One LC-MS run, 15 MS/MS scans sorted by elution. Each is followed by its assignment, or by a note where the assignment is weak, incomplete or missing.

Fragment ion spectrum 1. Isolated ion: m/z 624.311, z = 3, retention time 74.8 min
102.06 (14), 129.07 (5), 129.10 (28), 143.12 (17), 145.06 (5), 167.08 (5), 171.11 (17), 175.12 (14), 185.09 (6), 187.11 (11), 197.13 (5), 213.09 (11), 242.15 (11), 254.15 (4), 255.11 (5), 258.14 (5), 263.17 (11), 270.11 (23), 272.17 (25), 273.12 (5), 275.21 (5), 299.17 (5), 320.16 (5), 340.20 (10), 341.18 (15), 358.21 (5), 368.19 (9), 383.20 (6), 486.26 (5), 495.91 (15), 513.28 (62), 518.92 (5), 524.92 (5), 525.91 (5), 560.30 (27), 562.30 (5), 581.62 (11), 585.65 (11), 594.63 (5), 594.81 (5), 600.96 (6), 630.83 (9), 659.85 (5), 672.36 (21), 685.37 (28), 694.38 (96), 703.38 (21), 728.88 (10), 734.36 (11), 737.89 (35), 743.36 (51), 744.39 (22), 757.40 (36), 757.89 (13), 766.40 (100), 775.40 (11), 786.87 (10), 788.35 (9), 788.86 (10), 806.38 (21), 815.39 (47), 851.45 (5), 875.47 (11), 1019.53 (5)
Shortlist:
1. AGLGSPERPPKTS[Phospho]PGSPR, 75%
2. AGLGSPERPPKT[Phospho]SPGSPR, 15%
These differ only in where the modification sits.
Protein: Coiled-coil domain-containing protein 86 (CCDC86, Q9H6F5)
Ions assigned, taking the likeliest candidate:
  766.40 y15-H3PO4++
  694.38 y13-H3PO4++
  513.28 y5
  743.36 y13++
  815.39 y15++
  737.89 y14-H3PO4++
  272.17 y2
  806.38 y15-H2O++
  143.12 int(GL-CO)
  171.11 int(GL)
  175.12 y1
  102.06 immonium E
  242.15 b3
  734.36 y13-H2O++
  581.62 y16+++
  786.87 y14++
  630.83 b13-H3PO4++
  368.19 b5-H2O
  185.09 int(SP)
  383.20 int(PER)
  145.06 int(GS)
  851.45 y17-H3PO4++
  167.08 int(SP-H2O)
  299.17 b4
  258.14 int(LGS)
  129.07 b2

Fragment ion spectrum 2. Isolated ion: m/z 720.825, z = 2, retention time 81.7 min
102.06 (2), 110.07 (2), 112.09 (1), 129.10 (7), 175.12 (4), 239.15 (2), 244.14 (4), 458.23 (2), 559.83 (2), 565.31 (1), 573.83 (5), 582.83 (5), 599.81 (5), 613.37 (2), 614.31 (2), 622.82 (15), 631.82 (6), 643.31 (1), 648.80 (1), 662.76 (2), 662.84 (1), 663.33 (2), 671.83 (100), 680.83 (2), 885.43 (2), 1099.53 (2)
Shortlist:
1. VREEEIEVDS[Phospho]R, 90%
Chemical formula: C55H94N17O26P
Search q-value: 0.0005
Protein: Nucleolar and coiled-body phosphoprotein 1 (NOLC1, Q14978)
Ions assigned:
  671.83 prec-H3PO4++
  175.12 y1
  244.14 y2-H3PO4
  458.23 y4-H3PO4
  885.43 b7
  102.06 immonium E
  1099.53 b9
  239.15 b2-NH3
  112.09 immonium R-NH3
  643.31 b5

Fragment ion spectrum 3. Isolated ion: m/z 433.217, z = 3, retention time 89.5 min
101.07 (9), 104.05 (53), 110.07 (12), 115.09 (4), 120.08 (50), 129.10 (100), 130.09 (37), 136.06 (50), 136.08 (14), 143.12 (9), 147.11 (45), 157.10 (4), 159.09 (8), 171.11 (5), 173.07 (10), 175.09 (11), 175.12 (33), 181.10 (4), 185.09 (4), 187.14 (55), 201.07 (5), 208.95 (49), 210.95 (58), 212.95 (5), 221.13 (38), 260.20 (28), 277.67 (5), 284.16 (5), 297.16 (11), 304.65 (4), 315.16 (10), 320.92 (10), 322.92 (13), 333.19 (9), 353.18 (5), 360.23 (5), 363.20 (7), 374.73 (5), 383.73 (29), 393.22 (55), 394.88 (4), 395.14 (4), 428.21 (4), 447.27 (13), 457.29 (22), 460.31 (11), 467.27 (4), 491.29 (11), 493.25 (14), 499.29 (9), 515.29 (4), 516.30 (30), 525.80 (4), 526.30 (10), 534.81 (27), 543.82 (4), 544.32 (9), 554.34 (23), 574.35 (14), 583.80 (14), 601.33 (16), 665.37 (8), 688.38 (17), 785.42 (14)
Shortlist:
1. MARS[Phospho]PTNSLLK, 95%
2. MARSPT[Phospho]NSLLK, 5%
These differ only in where the modification sits.
Chemical formula: C51H93N16O19PS
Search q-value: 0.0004
Protein: Protein Tob2 (TOB2, Q14106)
Ions assigned, taking the likeliest candidate:
  129.10 y1-H2O
  187.14 y3++
  104.05 immonium M
  147.11 y1
  130.09 y1-NH3
  260.20 y2
  534.81 y10-H3PO4++
  583.80 y10++
  574.35 y5
  460.31 y4
  175.09 a2
  315.16 int(NSL)
  499.29 y9-H3PO4++
  395.14 int(ARS[Phospho])
  428.21 b4-H3PO4

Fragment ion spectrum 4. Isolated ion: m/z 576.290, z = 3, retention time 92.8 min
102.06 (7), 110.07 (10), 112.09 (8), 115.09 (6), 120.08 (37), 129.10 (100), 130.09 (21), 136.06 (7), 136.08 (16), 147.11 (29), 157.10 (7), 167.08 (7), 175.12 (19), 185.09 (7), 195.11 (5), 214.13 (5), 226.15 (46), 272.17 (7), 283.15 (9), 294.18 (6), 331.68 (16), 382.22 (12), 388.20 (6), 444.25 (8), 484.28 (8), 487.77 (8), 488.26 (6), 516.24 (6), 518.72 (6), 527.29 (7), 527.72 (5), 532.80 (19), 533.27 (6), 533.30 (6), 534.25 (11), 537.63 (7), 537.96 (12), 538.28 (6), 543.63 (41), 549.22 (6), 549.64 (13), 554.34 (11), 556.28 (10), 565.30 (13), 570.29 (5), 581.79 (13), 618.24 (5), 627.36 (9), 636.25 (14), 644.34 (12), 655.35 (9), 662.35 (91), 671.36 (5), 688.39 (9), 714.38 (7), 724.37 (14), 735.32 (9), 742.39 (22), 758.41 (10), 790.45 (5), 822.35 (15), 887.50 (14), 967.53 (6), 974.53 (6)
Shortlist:
1. RGS[Phospho]VSSVSPKPPSSFK, 90%
2. RGSVS[Phospho]SVSPKPPSSFK, 5%
These differ only in where the modification sits.
Chemical formula: C72H120N21O26P
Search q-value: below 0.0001
Protein: Denticleless protein homolog (DTL, Q9NZJ0)
Ions assigned, taking the likeliest candidate:
  129.10 y1-H2O
  662.35 y6
  226.15 int(PK)
  543.63 prec-H3PO4+++
  120.08 immonium F
  147.11 y1
  742.39 b8-H3PO4
  130.09 y1-NH3
  331.68 y6++
  822.35 b8-H2O
  887.50 y8
  636.25 b6-H2O
  565.30 y5
  644.34 y6-H2O
  382.22 b4-H3PO4
  556.28 b6-H3PO4
  735.32 b7-H2O
  283.15 y5++
  655.35 b7-H3PO4
  112.09 immonium R-NH3
  444.25 y8++
  487.77 y9++
  185.09 int(SP)
  157.10 int(SP-CO)
  167.08 int(SP-H2O)
  974.53 y9
  549.22 b5-H2O
  967.53 b10-H3PO4
  294.18 y2
  516.24 int(PPSSF)
  790.45 y7
  570.29 prec-H2O+++
  195.11 int(PP)
  214.13 b2

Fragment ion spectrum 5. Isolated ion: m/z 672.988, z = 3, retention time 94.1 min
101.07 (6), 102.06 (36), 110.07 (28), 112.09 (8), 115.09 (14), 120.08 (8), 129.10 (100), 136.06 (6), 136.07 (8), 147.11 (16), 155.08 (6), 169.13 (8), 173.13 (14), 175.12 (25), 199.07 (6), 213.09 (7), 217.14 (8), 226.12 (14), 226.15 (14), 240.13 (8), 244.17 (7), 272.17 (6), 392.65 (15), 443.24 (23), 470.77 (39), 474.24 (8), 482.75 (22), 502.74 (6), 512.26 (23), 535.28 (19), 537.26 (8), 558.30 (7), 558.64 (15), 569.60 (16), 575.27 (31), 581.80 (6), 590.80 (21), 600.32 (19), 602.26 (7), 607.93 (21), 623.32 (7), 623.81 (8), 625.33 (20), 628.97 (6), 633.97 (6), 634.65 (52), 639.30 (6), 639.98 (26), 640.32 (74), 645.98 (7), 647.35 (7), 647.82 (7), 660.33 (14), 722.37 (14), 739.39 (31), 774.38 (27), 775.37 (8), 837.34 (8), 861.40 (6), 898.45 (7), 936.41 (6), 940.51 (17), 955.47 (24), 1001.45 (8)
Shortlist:
1. RWKEPGSGGPQNLS[Phospho]GPGGR, 90%
Chemical formula: C82H130N29O29P
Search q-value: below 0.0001
Protein: Nonsense-mediated mRNA decay factor SMG9 (SMG9, Q9H0W8)
Ions assigned:
  640.32 prec-H3PO4+++
  102.06 immonium E
  739.39 y8-H3PO4
  175.12 y1
  955.47 b9
  443.24 y5
  512.26 y6-H3PO4
  482.75 y10-H3PO4++
  590.80 b11++
  600.32 b4
  660.33 y15-H3PO4++
  112.09 immonium R-NH3
  898.45 b8
  647.82 b12++
  101.07 immonium Q
  581.80 b11-H2O++
  639.30 b12-NH3++

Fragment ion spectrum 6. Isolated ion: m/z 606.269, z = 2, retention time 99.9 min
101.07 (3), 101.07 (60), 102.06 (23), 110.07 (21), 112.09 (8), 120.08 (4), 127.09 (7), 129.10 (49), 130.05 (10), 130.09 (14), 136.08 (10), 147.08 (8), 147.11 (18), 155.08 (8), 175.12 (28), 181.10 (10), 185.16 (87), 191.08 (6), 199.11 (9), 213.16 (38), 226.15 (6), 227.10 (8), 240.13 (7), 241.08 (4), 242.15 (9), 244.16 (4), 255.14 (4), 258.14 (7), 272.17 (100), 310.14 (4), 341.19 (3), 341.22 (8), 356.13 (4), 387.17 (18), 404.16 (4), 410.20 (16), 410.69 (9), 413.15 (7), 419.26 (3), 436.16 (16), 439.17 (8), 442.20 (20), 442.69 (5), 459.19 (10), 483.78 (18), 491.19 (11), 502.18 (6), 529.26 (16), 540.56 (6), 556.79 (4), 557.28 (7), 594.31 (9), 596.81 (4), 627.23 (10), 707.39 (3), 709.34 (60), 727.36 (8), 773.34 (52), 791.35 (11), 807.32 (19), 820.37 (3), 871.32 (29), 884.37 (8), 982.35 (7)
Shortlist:
1. VIQPM[Oxidation]GMS[Phospho]PR, 99%
Chemical formula: C47H83N14O17PS2
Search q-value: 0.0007
Protein: Chaperone Ric-8A (RIC8A, Q9NPQ8)
Ions assigned:
  272.17 y2
  185.16 a2
  101.07 immonium Q
  773.34 y7-H3PO4
  213.16 b2
  871.32 y7
  175.12 y1
  807.32 y7-CH4SO
  387.17 y7-H3PO4++
  436.16 y7++
  529.26 y5-H3PO4
  491.19 y8-H2O++
  627.23 y5
  242.15 int(IQ)
  341.22 b3
  112.09 immonium R-NH3
  439.17 y3
  557.28 prec-H3PO4++
  982.35 y8-NH3
  404.16 y7-CH4SO++
  255.14 y2-NH3

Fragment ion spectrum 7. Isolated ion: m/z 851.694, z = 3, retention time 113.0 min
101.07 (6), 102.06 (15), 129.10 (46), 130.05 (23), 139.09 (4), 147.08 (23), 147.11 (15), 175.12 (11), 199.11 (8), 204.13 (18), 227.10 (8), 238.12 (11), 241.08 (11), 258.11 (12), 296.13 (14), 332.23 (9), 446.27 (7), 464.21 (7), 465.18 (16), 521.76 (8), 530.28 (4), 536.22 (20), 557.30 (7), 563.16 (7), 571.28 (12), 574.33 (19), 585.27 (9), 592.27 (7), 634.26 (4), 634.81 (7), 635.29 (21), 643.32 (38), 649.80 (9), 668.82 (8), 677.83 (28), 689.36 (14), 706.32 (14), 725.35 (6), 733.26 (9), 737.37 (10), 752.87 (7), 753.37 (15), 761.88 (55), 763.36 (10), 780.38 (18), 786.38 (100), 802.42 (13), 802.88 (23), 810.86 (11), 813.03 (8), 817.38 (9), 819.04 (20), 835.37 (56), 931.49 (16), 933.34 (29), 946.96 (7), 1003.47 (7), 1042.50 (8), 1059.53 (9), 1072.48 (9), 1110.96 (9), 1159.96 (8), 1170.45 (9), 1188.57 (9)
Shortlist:
1. SGGS[Phospho]GHAVAEPAS[Phospho]PEQELDQNKGK, 50%
2. S[Phospho]GGSGHAVAEPAS[Phospho]PEQELDQNKGK, 50%
These differ only in where the modification sits.
Protein: Proliferation marker protein Ki-67 (MKI67, P46013)
Ions assigned, taking the likeliest candidate:
  835.37 b10-H3PO4
  761.88 y14-H3PO4++
  129.10 y1-H2O
  643.32 y11++
  933.34 b10
  677.83 y12-H3PO4++
  635.29 b8-H3PO4
  536.22 b7-H3PO4
  819.04 prec-H3PO4+++
  574.33 y5
  204.13 y2
  465.18 b6-H3PO4
  931.49 y8
  147.11 y1
  102.06 immonium E
  706.32 b9-H3PO4
  689.36 y6
  258.11 int(EQ)
  810.86 y14++
  332.23 y3
  1188.57 y10
  1170.45 b13-H3PO4
  1059.53 y9
  733.26 b8
  521.76 y9-NH3++
  1042.50 y9-NH3
  227.10 int(EP)
  199.11 int(EP-CO)
  446.27 y4
  1003.47 b12-H3PO4
  946.96 y18-H3PO4++
  557.30 y5-NH3
  634.81 y11-NH3++
  563.16 b6
  101.07 immonium Q
  530.28 y9++
  634.26 b14-H3PO4++

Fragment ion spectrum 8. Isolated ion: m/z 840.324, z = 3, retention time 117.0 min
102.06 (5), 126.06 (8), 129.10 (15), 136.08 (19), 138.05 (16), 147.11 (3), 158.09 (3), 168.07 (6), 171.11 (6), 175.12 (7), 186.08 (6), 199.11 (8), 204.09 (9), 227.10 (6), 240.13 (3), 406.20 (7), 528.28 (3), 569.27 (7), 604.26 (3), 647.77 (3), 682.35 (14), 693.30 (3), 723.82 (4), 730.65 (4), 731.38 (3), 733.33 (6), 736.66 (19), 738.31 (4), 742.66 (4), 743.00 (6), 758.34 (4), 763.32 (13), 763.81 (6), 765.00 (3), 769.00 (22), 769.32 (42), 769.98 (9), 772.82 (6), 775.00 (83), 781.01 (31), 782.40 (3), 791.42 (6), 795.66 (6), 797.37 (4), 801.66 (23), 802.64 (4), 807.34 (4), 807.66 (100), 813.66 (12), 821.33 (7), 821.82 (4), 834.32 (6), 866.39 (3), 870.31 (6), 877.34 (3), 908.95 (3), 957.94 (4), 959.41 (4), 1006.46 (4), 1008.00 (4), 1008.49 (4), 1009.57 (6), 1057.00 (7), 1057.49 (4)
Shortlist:
1. DGYGGSRDS[Phospho]YSSSRS[Phospho]DLYSSGR, 40%
2. DGYGGSRDS[Phospho]YSSS[Phospho]RSDLYSSGR, 25%
3. DGYGGSRDS[Phospho]YSS[Phospho]SRSDLYSSGR, 10%
4. DGYGGSRDSYS[Phospho]SSRS[Phospho]DLYSSGR, 5%
5. something unlisted, 20%
These differ only in where the modification sits.
Protein: RNA-binding motif protein, X chromosome (RBMX, P38159)
Ions assigned, taking the likeliest candidate:
  807.66 prec-H3PO4+++
  136.08 immonium Y
  682.35 y6
  569.27 y5
  406.20 y4
  175.12 y1
  763.81 y13-H2O++
  772.82 y13++
  870.31 b16-H3PO4++
  834.32 prec-H2O+++
  807.34 y14-H3PO4++
  723.82 y13-H3PO4++
  797.37 y7
  647.77 y11++
  693.30 b7
  877.34 b9-H3PO4
  604.26 y10++
  866.39 y8-H3PO4
  158.09 y1-NH3

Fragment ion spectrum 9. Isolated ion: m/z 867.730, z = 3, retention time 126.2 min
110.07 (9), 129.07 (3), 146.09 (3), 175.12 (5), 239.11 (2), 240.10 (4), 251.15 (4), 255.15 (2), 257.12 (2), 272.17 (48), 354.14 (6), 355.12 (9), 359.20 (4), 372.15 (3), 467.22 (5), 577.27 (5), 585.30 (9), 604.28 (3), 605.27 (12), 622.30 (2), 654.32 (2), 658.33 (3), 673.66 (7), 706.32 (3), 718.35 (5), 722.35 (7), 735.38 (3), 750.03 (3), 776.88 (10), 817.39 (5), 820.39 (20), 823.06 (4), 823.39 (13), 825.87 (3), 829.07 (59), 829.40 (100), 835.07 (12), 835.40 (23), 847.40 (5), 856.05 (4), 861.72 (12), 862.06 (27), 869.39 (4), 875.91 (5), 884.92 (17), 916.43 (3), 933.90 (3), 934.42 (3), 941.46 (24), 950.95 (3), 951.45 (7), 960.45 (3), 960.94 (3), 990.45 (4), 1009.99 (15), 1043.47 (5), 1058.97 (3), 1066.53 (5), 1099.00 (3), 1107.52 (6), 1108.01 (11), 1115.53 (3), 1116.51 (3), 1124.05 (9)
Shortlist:
1. QQDLHLESPQRQPEYS[Phospho]PESPR, 99%
Chemical formula: C107H166N33O41P
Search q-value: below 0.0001
Protein: Coiled-coil domain-containing protein 86 (CCDC86, Q9H6F5)
Ions assigned:
  272.17 y2
  862.06 prec-NH3+++
  941.46 y16-H3PO4++
  835.40 b14-NH3++
  820.39 y14-H3PO4++
  884.92 y15-H3PO4++
  1009.99 y17-H3PO4++
  835.07 prec-H3PO4+++
  605.27 b5-NH3
  861.72 prec-H2O+++
  776.88 y13-H3PO4++
  1124.05 y19-H3PO4++
  585.30 y5
  355.12 b3-NH3
  110.07 immonium H
  722.35 b12-NH3++
  951.45 b8
  354.14 b3-H2O
  847.40 b7-NH3
  1066.53 y18-H3PO4++
  817.39 y7-H3PO4
  1043.47 y9-H3PO4
  175.12 y1
  718.35 b6-NH3
  467.22 b4-H2O
  359.20 y3
  240.10 b2-NH3
  990.45 y16++
  869.39 y14++
  251.15 int(LH)
  934.42 b8-NH3
  1058.97 y17++
  372.15 b3
  825.87 y13++
  604.28 b5-H2O
  933.90 y15++
  735.38 b6
  658.33 b11-NH3++
  622.30 b5
  239.11 b2-H2O
  654.32 y6-H3PO4
  255.15 y2-NH3
  257.12 b2

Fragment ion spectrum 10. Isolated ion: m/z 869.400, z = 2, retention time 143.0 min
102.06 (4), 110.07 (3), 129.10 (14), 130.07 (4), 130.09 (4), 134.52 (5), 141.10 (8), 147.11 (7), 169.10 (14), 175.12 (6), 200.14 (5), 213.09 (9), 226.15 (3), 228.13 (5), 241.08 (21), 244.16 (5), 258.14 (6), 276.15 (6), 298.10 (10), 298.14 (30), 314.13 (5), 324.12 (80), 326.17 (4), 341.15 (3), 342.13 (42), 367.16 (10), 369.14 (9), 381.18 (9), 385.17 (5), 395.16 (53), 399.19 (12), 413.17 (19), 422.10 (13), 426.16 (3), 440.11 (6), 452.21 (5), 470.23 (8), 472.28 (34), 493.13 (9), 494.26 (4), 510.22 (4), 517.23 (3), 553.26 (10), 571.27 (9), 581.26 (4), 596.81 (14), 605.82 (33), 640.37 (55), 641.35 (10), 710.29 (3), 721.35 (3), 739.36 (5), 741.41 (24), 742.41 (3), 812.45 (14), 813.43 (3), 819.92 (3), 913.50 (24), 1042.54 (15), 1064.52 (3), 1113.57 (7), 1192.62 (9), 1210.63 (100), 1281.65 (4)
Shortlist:
1. EGPPEPVT[Phospho]AVT[Phospho]KQPK, 90%
Chemical formula: C70H118N18O29P2
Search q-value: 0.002
Protein: G-protein coupled receptor 135 (GPR135, Q8IZ08)
Ions assigned:
  129.10 y1-H2O
  381.18 b4
  147.11 y1
  244.16 y2
  130.09 y1-NH3
  510.22 b5
  102.06 a1
  226.15 y2-H2O

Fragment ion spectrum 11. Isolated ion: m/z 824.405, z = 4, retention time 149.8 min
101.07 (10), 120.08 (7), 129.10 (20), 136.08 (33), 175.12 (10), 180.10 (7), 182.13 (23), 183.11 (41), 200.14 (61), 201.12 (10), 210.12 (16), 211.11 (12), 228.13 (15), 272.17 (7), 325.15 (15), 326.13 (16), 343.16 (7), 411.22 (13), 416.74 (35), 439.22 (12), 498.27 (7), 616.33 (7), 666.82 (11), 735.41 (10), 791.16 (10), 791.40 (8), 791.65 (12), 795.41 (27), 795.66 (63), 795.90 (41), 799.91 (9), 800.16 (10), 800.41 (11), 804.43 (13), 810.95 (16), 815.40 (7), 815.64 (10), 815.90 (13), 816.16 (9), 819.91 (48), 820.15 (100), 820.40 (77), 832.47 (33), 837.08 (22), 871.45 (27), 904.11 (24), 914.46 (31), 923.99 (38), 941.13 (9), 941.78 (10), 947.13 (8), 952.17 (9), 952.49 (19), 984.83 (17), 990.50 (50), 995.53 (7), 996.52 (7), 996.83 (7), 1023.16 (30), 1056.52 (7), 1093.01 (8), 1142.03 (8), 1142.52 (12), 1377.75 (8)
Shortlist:
1. QVDLESNPQNRS[Phospho]PESRPSVVYPSTKFPR, 75%
2. QVDLES[Phospho]NPQNRSPESRPSVVYPSTKFPR, 20%
These differ only in where the modification sits.
Protein: Probable helicase with zinc finger domain (HELZ, P42694)
Ions assigned, taking the likeliest candidate:
  820.15 prec-NH3++++
  820.40 prec-NH3++++ isotope
  200.14 a2
  819.91 prec-H2O++++
  923.99 y16++
  416.74 y7++
  136.08 immonium Y
  832.47 y7
  1023.16 y26+++
  904.11 y23+++
  837.08 y21+++
  984.83 y25+++
  210.12 y3++
  326.13 b3-NH3
  810.95 y14++
  228.13 b2
  325.15 b3-H2O
  439.22 b4-NH3
  1142.52 b20-NH3++ isotope
  211.11 b2-NH3
  800.41 prec-H3PO4++++ 2nd isotope
  735.41 y6
  175.12 y1
  800.16 prec-H3PO4++++ isotope
  101.07 a1
  799.91 prec-H3PO4++++
  1377.75 y12
  947.13 y24+++
  1142.03 b20-NH3++
  343.16 b3
  120.08 immonium F
  995.53 y8
  498.27 y8++
  616.33 y16+++
  272.17 y2

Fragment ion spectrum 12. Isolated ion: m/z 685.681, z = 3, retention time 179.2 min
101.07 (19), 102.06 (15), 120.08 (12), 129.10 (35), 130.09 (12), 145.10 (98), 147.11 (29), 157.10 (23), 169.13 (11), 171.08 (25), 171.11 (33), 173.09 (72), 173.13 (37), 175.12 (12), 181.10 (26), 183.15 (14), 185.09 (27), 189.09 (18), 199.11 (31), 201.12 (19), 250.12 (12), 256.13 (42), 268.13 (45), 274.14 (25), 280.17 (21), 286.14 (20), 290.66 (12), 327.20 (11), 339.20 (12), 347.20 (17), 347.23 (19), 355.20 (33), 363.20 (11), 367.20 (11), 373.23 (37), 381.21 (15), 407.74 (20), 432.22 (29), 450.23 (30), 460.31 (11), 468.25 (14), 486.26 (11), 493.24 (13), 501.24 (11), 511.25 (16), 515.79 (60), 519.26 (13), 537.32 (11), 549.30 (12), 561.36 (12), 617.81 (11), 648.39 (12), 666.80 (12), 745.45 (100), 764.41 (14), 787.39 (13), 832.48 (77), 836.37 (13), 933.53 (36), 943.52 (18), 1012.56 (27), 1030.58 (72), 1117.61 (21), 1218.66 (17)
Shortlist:
1. TATVSS[Phospho]PLTSPTSPSTLSLK, 80%
2. TATVS[Phospho]SPLTSPTSPSTLSLK, 15%
These differ only in where the modification sits.
Protein: Bridging integrator 2 (BIN2, Q9UBW5)
Ions assigned, taking the likeliest candidate:
  745.45 y7
  145.10 a2
  832.48 y8
  173.09 b2
  1030.58 y10
  515.79 y10++
  268.13 int(TSP-H2O)
  256.13 b3-H2O
  173.13 int(TV-CO)
  373.23 y7++
  933.53 y9
  129.10 y1-H2O
  171.11 int(PT-CO)
  355.20 b4-H2O
  199.11 int(PT)
  147.11 y1
  1012.56 y10-H2O
  185.09 int(SP)
  181.10 int(PT-H2O)
  274.14 b3
  171.08 int(TS-H2O)
  157.10 int(SP-CO)
  1117.61 y11
  407.74 y8-H2O++
  286.14 int(TSP)
  347.23 y3
  201.12 int(TV)
  189.09 int(TS)
  1218.66 y12
  130.09 y1-NH3
  648.39 y6
  561.36 y5
  486.26 int(PSTLS)
  460.31 y4

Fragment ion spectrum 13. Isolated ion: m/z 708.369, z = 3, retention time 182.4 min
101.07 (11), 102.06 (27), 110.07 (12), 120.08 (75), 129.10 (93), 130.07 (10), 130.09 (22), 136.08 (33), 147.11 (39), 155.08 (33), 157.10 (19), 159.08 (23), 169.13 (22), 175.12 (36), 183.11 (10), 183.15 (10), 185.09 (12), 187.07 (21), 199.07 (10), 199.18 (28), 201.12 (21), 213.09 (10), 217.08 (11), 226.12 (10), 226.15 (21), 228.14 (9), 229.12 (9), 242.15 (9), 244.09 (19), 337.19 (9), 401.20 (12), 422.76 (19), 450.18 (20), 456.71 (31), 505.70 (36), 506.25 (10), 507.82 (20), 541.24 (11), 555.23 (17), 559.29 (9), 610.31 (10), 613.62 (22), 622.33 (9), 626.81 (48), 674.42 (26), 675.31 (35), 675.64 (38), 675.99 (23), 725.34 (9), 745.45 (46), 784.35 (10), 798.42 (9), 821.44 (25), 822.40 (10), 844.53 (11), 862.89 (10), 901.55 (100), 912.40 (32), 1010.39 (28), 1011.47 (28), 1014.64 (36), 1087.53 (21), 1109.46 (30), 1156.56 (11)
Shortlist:
1. S[Phospho]NSRLEDQVIGVALQASKK, 65%
2. SNS[Phospho]RLEDQVIGVALQASKK, 20%
These differ only in where the modification sits.
Protein: Glutamine and serine-rich protein 1 (QSER1, Q2KHR3)
Ions assigned, taking the likeliest candidate:
  901.55 y9
  129.10 y1-H2O
  745.45 y7
  147.11 y1
  1014.64 y10
  505.70 b8++
  912.40 b8-H3PO4
  456.71 b8-H3PO4++
  1109.46 b9
  1010.39 b8
  1011.47 b9-H3PO4
  102.06 immonium E
  674.42 y6
  130.09 y1-NH3
  507.82 y10++
  422.76 y8++
  555.23 b9++
  101.07 immonium Q
  844.53 y8
  784.35 b7-H3PO4
  506.25 b9-H3PO4++
  228.14 int(GVA)
  725.34 b13++

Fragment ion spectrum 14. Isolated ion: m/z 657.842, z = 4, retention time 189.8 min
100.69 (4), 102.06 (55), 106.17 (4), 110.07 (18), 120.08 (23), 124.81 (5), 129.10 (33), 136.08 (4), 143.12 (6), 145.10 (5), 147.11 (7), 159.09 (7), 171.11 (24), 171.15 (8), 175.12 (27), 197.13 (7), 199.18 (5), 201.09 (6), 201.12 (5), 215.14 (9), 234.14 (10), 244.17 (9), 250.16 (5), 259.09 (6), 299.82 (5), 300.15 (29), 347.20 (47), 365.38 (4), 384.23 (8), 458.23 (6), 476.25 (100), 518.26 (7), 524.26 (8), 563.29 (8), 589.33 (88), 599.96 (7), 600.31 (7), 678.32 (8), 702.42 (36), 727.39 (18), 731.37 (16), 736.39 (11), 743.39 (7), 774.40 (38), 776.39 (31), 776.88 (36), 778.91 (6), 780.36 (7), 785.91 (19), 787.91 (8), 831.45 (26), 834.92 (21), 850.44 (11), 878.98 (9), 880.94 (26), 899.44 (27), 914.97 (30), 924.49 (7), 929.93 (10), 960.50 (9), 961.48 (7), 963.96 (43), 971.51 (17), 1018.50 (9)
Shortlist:
1. VQRPHSS[Phospho]PPRFVTVEELLETAR, 65%
2. VQRPHS[Phospho]SPPRFVTVEELLETAR, 25%
These differ only in where the modification sits.
Protein: T-complex protein 11-like protein 1 (TCP11L1, Q9NUJ3)
Ions assigned, taking the likeliest candidate:
  476.25 y4
  589.33 y5
  102.06 immonium E
  347.20 y3
  963.96 b16++
  774.40 b7-H3PO4
  776.88 b13-NH3++
  702.42 y6
  776.39 b13-H2O++
  914.97 b16-H3PO4++
  175.12 y1
  899.44 b15++
  831.45 y7
  120.08 immonium F
  834.92 b14++
  110.07 immonium H
  971.51 b17-H3PO4++
  736.39 b13-H3PO4++
  850.44 b15-H3PO4++
  878.98 y15++
  960.50 y8
  384.23 b3
  599.96 b15+++
  458.23 y4-H2O
  259.09 int(EE)
  201.12 int(VT)

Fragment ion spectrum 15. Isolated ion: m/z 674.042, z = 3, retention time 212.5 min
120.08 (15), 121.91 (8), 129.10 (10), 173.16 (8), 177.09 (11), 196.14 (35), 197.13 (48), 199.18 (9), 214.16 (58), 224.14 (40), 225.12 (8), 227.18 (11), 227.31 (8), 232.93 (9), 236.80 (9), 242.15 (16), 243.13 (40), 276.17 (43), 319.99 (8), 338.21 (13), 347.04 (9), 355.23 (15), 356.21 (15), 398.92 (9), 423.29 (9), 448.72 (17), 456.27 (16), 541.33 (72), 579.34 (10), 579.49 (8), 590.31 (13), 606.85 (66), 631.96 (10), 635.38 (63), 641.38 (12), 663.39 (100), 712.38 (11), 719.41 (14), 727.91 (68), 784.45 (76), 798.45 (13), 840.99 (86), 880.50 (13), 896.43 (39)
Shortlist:
1. QLLLELMGILPTVRS[Phospho]TR, 85%
2. QLLLELMGILPTVRST[Phospho]R, 10%
These differ only in where the modification sits.
Chemical formula: C86H155N24O27PS
Protein: Integrator complex subunit 2 (INTS2, Q9H0H0)
Ions assigned, taking the likeliest candidate:
  663.39 y12-H3PO4++
  840.99 y15-H3PO4++
  784.45 y14-H3PO4++
  541.33 y10-H3PO4++
  727.91 y13-H3PO4++
  606.85 y11-H3PO4++
  214.16 a2
  276.17 y2
  243.13 int(LE)
  224.14 b2-H2O
  896.43 y7
  448.72 y7++
  456.27 y8-H3PO4++
  242.15 b2
  355.23 b3
  590.31 y10++
  338.21 b3-NH3
  798.45 y7-H3PO4
  880.50 b8-H2O
  641.38 prec-H3PO4+++
  227.18 int(LL)
  712.38 y12++
  579.34 b5-H2O
  199.18 int(LL-CO)
  225.12 b2-NH3

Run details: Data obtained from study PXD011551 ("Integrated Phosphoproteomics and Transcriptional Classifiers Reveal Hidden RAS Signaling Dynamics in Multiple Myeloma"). Sample source (organism): Homo sapiens. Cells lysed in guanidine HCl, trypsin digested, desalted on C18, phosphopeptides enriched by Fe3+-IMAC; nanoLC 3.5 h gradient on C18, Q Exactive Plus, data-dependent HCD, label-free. Sample conditions: health: multiple myeloma; strain: MM.1S; extract: phosphopeptide enrichment (Fe3+-IMAC). Proteins were subjected to digestion with trypsin. Recorded with HCD fragmentation (instrument: Q Exactive Plus).